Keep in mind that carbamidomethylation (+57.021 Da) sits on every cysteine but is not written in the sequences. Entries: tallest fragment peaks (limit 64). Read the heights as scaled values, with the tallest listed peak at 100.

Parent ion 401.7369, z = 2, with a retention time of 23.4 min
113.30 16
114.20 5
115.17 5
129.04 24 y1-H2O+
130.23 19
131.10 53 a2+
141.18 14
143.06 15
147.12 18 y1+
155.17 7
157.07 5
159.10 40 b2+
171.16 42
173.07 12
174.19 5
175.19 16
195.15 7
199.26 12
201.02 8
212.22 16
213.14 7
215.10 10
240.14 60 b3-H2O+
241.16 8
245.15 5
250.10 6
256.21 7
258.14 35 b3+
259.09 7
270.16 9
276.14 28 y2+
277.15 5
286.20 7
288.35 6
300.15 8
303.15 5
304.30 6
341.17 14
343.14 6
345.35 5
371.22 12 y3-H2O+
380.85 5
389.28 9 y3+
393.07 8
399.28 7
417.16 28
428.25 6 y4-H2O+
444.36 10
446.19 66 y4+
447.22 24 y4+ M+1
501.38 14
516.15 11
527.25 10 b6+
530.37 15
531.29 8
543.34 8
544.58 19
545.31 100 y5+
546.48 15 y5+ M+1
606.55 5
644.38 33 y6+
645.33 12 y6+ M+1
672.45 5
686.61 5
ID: GTVVGIEK
Match confidence: confident
Intensity explained: 54%
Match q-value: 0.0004
From protein: 30S ribosomal protein S1 (rpsA, A0A1S1P200)
Measured neutral mass: 801.459 Da
Order not shown by the fragments: G1-T2

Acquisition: Species of origin: Methylorubrum extorquens PA1. Enzyme: trypsin. Acquired on Orbitrap Fusion with HCD. Low-resolution MS/MS; allow 0.5 m/z on fragment masses.